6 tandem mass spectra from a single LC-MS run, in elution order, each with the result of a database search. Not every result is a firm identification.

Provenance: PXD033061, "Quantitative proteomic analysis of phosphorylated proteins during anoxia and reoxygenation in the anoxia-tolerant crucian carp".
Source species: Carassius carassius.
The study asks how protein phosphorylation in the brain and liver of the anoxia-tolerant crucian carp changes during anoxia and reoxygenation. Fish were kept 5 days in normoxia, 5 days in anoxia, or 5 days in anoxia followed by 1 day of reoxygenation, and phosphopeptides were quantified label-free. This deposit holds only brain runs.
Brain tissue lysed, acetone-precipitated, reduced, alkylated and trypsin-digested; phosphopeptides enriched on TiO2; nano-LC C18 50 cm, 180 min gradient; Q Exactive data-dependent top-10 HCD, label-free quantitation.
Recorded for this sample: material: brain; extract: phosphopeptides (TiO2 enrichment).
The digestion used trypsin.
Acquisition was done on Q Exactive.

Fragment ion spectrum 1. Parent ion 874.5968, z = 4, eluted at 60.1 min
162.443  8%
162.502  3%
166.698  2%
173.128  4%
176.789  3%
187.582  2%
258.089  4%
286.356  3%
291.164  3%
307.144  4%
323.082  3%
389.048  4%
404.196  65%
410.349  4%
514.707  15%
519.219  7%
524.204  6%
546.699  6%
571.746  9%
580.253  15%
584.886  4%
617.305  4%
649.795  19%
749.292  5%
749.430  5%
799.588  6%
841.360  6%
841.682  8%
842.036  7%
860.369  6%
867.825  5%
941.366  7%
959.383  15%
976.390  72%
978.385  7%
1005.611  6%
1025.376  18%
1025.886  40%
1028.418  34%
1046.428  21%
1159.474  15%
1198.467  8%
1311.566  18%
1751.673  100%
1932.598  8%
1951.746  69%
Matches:
1. SEQHTDNFSLSTVAEGS(+79.97)QANDC(+57.02)TC(+57.02)KEDPC(+57.02)K, 85%
2. SEQHTDNFSLSTVAEGSQANDC(+57.02)T(+79.97)C(+57.02)KEDPC(+57.02)K, 5%
PTMs: phosphorylation on S17, carbamidomethylation on C22, carbamidomethylation on C24 and carbamidomethylation on C29; Chemical formula: C135H212N41O60PS3; Calculated monoisotopic mass: 3494.3698 Da; Bonds covered: 8 of 29; Protein: Chondroitin sulfate proteoglycan 5b isoform X2 (cspg5b, A0A6P6RK67)
Explained peaks (first sequence): internal-PC(+57.02) at 258.089, y2 at 307.144, y3 at 404.196, b9-H2O 2+ at 514.707, y4 at 519.219, b10-NH3 2+ at 571.746, b10 2+ at 580.253, y12 2+ at 749.292, b8-H2O at 941.366, b8 at 959.383, y17-H3PO4 2+ at 976.390, y17 2+ at 1025.376, y17 2+ M+1 at 1025.886, b9-H2O at 1028.418, b9 at 1046.428, y15-H3PO4 at 1751.673, y17-H3PO4 at 1951.746

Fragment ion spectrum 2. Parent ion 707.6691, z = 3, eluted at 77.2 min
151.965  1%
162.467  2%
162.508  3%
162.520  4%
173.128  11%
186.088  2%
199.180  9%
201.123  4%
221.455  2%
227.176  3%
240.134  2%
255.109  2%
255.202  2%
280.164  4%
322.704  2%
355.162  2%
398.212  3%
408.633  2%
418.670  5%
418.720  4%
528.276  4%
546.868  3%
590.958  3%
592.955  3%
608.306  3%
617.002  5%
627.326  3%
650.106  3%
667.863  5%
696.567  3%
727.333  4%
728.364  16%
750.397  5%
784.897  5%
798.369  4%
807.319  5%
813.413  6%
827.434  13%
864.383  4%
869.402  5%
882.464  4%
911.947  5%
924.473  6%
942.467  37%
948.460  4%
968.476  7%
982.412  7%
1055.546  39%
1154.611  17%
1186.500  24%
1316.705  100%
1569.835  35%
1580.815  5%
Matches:
1. SLS(+79.97)QGSANAAVLDVTQTGGHK, 98%
PTMs: phosphorylation on S3; Chemical formula: C84H142N27O35P; Calculated monoisotopic mass: 2119.9899 Da; Bonds covered: 10 of 20
Explained peaks: a2 at 173.128, internal-QG at 186.088, b2 at 201.123, y4 at 398.212, y10 2+ at 528.276, y6 at 627.326, b8-H3PO4 at 727.333, y7 at 728.364, y16 2+ at 784.897, b9-H3PO4 at 798.369, y17 2+ at 813.413, y8 at 827.434, b10-H3PO4 at 869.402, y19-H3PO4 2+ at 911.947, y9 at 942.467, b11-H3PO4 at 968.476, y10 at 1055.546, y11 at 1154.611

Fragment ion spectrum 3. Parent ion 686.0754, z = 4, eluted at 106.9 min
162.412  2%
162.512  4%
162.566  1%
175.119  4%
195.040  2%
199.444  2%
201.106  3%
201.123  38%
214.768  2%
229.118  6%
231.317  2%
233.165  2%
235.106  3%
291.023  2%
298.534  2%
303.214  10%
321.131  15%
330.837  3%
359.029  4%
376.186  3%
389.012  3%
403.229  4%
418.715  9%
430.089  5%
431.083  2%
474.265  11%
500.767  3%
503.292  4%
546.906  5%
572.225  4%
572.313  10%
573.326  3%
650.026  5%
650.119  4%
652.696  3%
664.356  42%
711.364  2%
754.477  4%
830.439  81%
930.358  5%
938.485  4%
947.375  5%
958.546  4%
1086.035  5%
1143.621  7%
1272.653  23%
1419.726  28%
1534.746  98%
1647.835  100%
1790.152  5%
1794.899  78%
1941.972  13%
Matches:
1. DIDNNGGNFFLDFENAKPTEAEKR, 99%
PTMs: none; Chemical formula: C119H177N33O42; Calculated monoisotopic mass: 2740.2729 Da; Bonds covered: 14 of 23; Protein: Protein FAM49B-like (LOC113118590, A0A6P6RDY7)
Explained peaks: y1 at 175.119, a2 at 201.123, b2 at 229.118, y2 at 303.214, internal-FLD at 376.186, y4 at 503.292, b5 at 572.225, y10 2+ at 572.313, y7 at 830.439, b9-NH3 at 930.358, b9 at 947.375, y8 at 958.546, y10 at 1143.621, y11 at 1272.653, y12 at 1419.726, y13 at 1534.746, y14 at 1647.835, y15 at 1794.899, y16 at 1941.972

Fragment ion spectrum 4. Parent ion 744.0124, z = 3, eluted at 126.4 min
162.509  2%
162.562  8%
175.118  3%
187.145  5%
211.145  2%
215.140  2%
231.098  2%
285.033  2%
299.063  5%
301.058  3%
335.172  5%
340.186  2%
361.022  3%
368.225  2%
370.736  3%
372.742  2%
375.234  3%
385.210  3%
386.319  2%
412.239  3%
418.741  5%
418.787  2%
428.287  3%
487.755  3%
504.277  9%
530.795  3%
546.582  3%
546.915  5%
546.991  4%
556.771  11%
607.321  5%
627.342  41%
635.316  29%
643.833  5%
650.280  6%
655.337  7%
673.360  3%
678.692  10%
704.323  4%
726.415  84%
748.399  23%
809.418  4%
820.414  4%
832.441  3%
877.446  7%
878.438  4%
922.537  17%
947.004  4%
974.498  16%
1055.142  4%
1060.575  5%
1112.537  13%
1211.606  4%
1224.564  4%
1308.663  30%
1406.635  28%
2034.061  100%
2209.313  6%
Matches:
1. LLREDVPVS(+79.97)S(+79.97)PEIMESIR, 99%
PTMs: phosphorylation on S9 and phosphorylation on S10; Chemical formula: C89H154N24O36P2S; Calculated monoisotopic mass: 2229.0154 Da; Bonds covered: 11 of 17; Protein: Chromodomain-helicase-DNA-binding protein 4-like isoform X1 (LOC113081683, A0A6P6NK64)
Explained peaks: y1 at 175.118, internal-PEI at 340.186, y3 at 375.234, b7 2+ at 412.239, y8 2+ at 487.755, y4 at 504.277, b5 at 627.342, y5 at 635.316, b6 at 726.415, y6 at 748.399, y7 at 877.446, b8 at 922.537, y8 at 974.498, y12-H3PO4 at 1406.635

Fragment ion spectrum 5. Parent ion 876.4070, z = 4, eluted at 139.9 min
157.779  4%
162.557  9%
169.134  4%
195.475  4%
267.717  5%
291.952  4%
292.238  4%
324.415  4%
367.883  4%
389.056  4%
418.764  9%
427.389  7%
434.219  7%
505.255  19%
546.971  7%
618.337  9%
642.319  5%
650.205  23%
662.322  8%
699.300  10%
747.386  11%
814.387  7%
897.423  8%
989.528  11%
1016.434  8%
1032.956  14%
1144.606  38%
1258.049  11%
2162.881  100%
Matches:
1. DTRPNDQRDGVS(+79.97)PEAGDASNPVGVLQELAMQR, 80%
2. DTRPNDQRDGVSPEAGDAS(+79.97)NPVGVLQELAMQR, 5%
Protein: Interferon-inducible double-stranded RNA-dependent protein kinase activator A homolog (LOC113053493, A0A6P6KPY5)
Explained peaks (first sequence): y3 at 434.219, y4 at 505.255, y5 at 618.337, b6 at 699.300, y6 at 747.386, b20-H3PO4 2+ at 1032.956, y10 at 1144.606, b24 2+ at 1258.049, b20 at 2162.881

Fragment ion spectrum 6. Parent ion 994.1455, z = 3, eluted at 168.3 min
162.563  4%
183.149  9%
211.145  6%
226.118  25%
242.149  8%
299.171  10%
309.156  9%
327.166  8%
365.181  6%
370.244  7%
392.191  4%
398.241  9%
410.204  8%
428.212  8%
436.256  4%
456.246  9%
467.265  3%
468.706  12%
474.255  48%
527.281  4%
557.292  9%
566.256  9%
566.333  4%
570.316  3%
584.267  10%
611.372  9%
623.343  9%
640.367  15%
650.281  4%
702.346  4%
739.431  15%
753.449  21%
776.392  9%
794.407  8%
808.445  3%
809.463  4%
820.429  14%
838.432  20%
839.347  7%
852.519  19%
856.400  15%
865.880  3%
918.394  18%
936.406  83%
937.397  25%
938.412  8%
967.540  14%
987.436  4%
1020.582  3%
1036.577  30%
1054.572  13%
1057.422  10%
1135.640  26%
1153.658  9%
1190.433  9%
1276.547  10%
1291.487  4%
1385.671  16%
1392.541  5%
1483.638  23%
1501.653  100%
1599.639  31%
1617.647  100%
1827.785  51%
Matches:
1. IQGVLELVDSIPLPQSTSS(+79.97)PPST(+79.97)PTEK, 60%
2. IQGVLELVDSIPLPQSTS(+79.97)SPPST(+79.97)PTEK, 30%
Protein: Vacuolar protein sorting-associated protein 13C-like isoform X7 (LOC113052295, A0A6P6KN07)
Explained peaks (first sequence): b2 at 242.149, b3 at 299.171, a4 at 370.244, b4 at 398.241, internal-PLPQ at 436.256, y4-H2O at 456.246, y8 2+ at 468.706, y4 at 474.255, y5-H3PO4 at 557.292, b6-NH3 at 623.343, b6 at 640.367, b7 at 753.449, y8-H3PO4 at 838.432, y7 at 839.347, b8 at 852.519, y8-H2O at 918.394, y8 at 936.406, b9 at 967.540, b10-H2O at 1036.577, b10 at 1054.572, y10 at 1190.433, y11 at 1291.487